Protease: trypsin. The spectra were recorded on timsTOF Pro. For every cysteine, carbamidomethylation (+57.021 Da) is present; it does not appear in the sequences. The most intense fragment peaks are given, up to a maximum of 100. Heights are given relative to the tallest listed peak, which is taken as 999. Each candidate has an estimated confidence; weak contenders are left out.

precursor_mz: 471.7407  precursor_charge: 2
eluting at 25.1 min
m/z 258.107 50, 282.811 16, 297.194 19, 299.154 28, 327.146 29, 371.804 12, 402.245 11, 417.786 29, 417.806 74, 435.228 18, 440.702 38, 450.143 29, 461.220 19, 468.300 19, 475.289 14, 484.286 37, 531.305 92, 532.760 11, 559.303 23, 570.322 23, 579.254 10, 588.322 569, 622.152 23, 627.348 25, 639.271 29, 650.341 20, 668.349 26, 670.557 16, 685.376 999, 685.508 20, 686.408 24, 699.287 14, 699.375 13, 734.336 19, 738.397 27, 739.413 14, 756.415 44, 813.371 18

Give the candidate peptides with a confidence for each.
GEAPGGLWR
Estimated confidence: confident, 98%

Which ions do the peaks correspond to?
258.107,b3
531.305,y4
588.322,y5
668.349,y6-NH3
685.376,y6
756.415,y7

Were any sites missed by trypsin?
There are none.

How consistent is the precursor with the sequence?
From the calculated m/z, 471.7432, an error of -5.4 ppm follows.

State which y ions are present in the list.
y4, y5, y6 and y7.